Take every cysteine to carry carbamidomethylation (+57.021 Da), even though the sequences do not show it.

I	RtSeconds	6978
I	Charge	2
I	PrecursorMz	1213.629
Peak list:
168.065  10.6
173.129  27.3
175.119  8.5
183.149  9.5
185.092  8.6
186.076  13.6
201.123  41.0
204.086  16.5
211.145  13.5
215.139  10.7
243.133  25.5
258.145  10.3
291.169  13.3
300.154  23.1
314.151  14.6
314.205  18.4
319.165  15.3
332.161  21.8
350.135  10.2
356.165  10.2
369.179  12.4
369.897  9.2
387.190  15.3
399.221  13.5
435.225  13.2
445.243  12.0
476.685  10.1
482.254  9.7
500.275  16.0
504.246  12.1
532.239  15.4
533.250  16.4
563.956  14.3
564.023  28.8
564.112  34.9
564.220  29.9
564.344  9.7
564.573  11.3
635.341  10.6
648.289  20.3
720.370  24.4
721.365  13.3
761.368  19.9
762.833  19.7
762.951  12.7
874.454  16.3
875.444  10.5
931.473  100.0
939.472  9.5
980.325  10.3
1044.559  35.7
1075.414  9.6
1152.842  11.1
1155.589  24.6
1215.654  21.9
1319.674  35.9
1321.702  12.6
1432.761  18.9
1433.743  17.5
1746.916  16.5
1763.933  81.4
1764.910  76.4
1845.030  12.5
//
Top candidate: SIIEGYPSFLFQIGLLDEQEK
How sure: 99%
PTMs: none; Molecular formula: C113H172N24O35; Calculated mass: 2425.2417 Da; Matched intensity: 55%; Bond coverage: 12 of 20; Observed mass: 2425.243 Da
Ion assignments:
a2	173.129
internal PS	185.092
b2	201.123
internal IE-CO	215.139
internal IE	243.133
y2-H2O	258.145
internal IEG	300.154
internal PSF-H2O	314.151
b3	314.205
internal PSF	332.161
internal EGY	350.135
y3-NH3	387.190
internal GLLD	399.221
internal PSFL	445.243
b5-H2O	482.254
b5	500.275
y4	533.250
y5	648.289
internal PSFLFQ	720.370
y6	761.368
y7	874.454
y8	931.473
y9	1044.559
y10-NH3	1155.589
y11	1319.674
y12	1432.761
y15-NH3	1746.916
y15	1763.933

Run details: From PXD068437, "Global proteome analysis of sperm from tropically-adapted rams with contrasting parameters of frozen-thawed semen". The sample under study is from Ovis aries. The sample: strain: hair sheep. Digestion: trypsin. Measurements were performed with Q Exactive Plus as the instrument.